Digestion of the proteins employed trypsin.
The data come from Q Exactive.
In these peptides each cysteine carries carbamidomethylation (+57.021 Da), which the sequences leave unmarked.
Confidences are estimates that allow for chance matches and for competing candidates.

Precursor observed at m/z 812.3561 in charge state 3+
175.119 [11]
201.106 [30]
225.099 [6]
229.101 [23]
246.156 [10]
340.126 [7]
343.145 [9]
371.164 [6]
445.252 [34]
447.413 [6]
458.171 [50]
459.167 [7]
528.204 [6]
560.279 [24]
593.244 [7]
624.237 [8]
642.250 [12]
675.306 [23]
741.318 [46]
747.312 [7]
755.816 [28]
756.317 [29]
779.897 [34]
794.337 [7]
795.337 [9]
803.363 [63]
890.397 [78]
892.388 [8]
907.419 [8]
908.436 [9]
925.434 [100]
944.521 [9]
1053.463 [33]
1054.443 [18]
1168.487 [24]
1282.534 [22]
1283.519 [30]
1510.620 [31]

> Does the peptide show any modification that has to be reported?
No modifications to list.

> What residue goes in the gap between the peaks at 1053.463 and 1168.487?
gap=115.024; residue=aspartate (D); residue mass=115.027

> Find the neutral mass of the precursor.
It comes to 2434.046 Da, via (m/z − 1.00728) × 3.

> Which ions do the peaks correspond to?
- y1 +R, 175.119
- y2 +A, 246.156
- y4 +AQ, 445.252
- y5 +D, 560.279
- y6 +D, 675.306
- y8 +GA, 803.363
- y9 +S, 890.397
- y10 +Y, 1053.463
- y11 +D, 1168.487
- y12 +N, 1282.534
- y14 +PM, 1510.620
- y14²⁺, 755.816
- b2 +SH, 225.099
- b3 +D, 340.126
- b5 +TS, 528.204
- b6 +N, 642.250
- b7 +V, 741.318
- b7²⁺, 371.164
- b9 +AL, 925.434
- b6-H2O, 624.237
- b8-H2O, 794.337
- b8-NH3, 795.337
- b9-H2O, 907.419
- int(PM-CO), 201.106
- int(PM), 229.101
- int(PMN), 343.145
- int(PMND), 458.171
- y14²⁺ iso1, 756.317

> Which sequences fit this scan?
1. SHDTSNVALPMNDYSGADDAQAR, 99%

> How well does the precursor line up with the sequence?
m/z calculated: 812.3558. Resulting error: +0.4 ppm.

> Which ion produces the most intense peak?
m/z 925.434 corresponds to b9, i.e. the first 9 residues (SHDTSNVAL), charge 1+.